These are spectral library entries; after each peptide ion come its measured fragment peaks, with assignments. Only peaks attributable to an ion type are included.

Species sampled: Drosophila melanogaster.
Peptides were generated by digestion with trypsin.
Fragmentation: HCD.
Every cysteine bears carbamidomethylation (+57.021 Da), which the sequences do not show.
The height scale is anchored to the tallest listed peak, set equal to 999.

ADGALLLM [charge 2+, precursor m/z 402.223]
<peaks>
104.054	429 Imm-M
150.059	999 y1
199.182	138 internal LL-CO
227.177	112 internal LL
242.151	204 internal GAL
244.094	252 b3
263.144	93 y2
297.122	138 b4-H2O
315.131	170 b4
357.179	209 internal DGAL
400.219	101 a5
410.205	102 b5-H2O
428.216	224 b5
</peaks>
Reliability: near certain

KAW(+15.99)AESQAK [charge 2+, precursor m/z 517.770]
<peaks>
102.056	85 Imm-E
129.103	999 y1-H2O
130.087	154 y1-NH3
147.114	303 y1
183.113	83 b2-NH3
201.124	522 y2-NH3
218.151	98 y2
433.243	91 y4
562.284	72 y5
633.321	219 y6
835.398	229 y7
906.433	302 y8
</peaks>
Reliability: very likely

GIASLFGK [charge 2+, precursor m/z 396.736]
<peaks>
120.082	95 Imm-F
129.103	151 y1-H2O
130.087	66 y1-NH3
143.119	999 a2
147.113	112 y1
159.077	17 internal AS
171.114	203 b2
173.129	23 internal SL-CO
186.124	33 y2-H2O
187.108	13 y2-NH3
201.124	20 internal SL
204.135	205 y2
254.151	114 internal IAS-H2O
272.161	68 internal IAS
333.193	18 y3-H2O
348.192	14 internal SLF
351.204	229 y3
419.231	13 internal ASLF
464.288	90 y4
551.321	121 y5
604.348	45 y6-H2O
622.359	484 y6
</peaks>
Reliability: near certain

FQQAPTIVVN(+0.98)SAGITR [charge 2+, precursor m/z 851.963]
<peaks>
101.072	171 Imm-Q
120.082	287 Imm-F
175.119	113 y1
200.104	80 internal QA
259.109	86 b2-NH3
276.136	425 b2
404.194	295 b3
475.232	141 b4
604.344	524 y6
719.370	302 y7
818.436	265 y8
917.511	221 y9
1030.596	59 y10
1210.686	76 y12-H2O
1228.697	999 y12
1299.737	258 y13
1427.804	67 y14
</peaks>
Reliability: near certain

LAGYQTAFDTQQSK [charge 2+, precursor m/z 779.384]
<peaks>
101.072	148 Imm-Q
120.082	320 Imm-F
129.103	96 y1-H2O
136.076	410 Imm-Y
157.134	299 a2
185.129	372 b2
193.098	368 internal GY-CO
221.093	148 internal GY
234.146	176 y2
242.151	532 b3
292.131	237 internal YQ
345.177	94 y3-NH3
349.152	120 internal GYQ
362.205	154 y3
377.220	480 a4
405.215	87 b4
490.263	85 y4
591.312	430 y5
706.340	383 y6
853.409	713 y7
924.446	617 y8
1025.494	999 y9
1135.539	93 y10-H2O
1136.530	363 y10-NH3
1153.554	290 y10
1373.637	172 y12
</peaks>
Reliability: near certain